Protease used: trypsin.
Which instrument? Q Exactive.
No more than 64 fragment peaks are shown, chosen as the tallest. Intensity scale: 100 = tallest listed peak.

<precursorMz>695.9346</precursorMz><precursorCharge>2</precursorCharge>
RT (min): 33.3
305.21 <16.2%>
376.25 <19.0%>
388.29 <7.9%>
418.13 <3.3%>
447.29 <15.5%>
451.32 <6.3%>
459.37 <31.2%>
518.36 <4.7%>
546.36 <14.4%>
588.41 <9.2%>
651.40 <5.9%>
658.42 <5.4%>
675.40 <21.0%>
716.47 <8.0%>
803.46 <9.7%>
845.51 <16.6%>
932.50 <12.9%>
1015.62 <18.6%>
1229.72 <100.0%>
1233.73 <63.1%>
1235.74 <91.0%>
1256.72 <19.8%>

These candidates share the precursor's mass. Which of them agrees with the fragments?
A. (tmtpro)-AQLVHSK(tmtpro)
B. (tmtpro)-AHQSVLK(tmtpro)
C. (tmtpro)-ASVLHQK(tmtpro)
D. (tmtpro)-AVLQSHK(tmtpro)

D: (tmtpro)-AVLQSHK(tmtpro).

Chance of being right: 90%
Peak labels:
m/z 305.21: whole tag
m/z 376.25: b1
m/z 451.32: y1
m/z 588.41: b3
m/z 675.40: y3
m/z 716.47: b4
m/z 803.46: y4
m/z 1015.62: y6